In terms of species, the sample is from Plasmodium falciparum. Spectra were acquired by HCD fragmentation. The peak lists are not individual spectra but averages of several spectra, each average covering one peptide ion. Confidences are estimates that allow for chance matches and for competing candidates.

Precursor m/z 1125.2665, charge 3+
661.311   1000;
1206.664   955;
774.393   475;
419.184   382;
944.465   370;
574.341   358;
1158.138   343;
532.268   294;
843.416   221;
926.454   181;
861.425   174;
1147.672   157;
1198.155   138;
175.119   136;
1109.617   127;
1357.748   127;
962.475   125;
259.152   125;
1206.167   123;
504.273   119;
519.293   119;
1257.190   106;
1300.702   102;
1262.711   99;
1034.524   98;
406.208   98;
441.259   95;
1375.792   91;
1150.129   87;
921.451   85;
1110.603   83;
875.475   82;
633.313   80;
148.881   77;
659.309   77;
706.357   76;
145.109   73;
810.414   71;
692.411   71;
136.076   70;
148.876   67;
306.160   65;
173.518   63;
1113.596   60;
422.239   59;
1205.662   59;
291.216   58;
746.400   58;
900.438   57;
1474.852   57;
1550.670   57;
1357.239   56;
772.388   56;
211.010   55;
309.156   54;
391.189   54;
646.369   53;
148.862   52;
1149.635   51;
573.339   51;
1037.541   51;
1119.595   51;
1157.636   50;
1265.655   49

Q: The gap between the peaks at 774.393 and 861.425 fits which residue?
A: The observed gap, 87.032, agrees with the residue mass of serine (S), 87.032.

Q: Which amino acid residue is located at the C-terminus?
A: R (arginine).

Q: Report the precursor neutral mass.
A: That works out to 3372.778 Da: (m/z − 1.00728) × 3.

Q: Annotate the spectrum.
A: 175.119 (y1), 306.160 (y2), 646.369 (y5), 875.475 (y7), 1147.672 (y8), 574.341 (y8++), 1262.711 (y9), 1375.792 (y10), 1474.852 (y11), 1109.617 (y17++), 1158.138 (y18++), 1206.664 (y19++), 1257.190 (y20++), 1357.239 (y22++), 259.152 (b1), 419.184 (b2), 532.268 (b3), 661.311 (b4), 774.393 (b5), 861.425 (b6), 962.475 (b7), 1300.702 (b20++), 1149.635 (y18-NH3++), 1198.155 (y19-NH3++), 843.416 (b6-H2O), 944.465 (b7-H2O), 391.189 (a2), 504.273 (a3), 633.313 (a4), 746.400 (a5), 1119.595 (precursor-NH3+++), 309.156 (int PPN), 406.208 (int PPPN), 422.239 (int PPNL), 519.293 (int PPPNL), 136.076 (imm Y), 145.109 (cleaved tag), 1150.129 (y18-NH3++ isotope), 1357.748 (y22++ isotope)

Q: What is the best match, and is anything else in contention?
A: [iTRAQ4plex]-NC[Carbamidomethyl]IEISTPPPNLYQQVIDK[iTRAQ4plex]TQNLIMR
Probability: 99%

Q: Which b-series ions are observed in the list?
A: b1, b2, b3, b4, b5, b6, b7 and b20.

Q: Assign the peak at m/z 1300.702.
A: m/z 1300.702 is labelled b20++, which refers to the first 20 residues (NCIEISTPPPNLYQQVIDKT), charge 2+.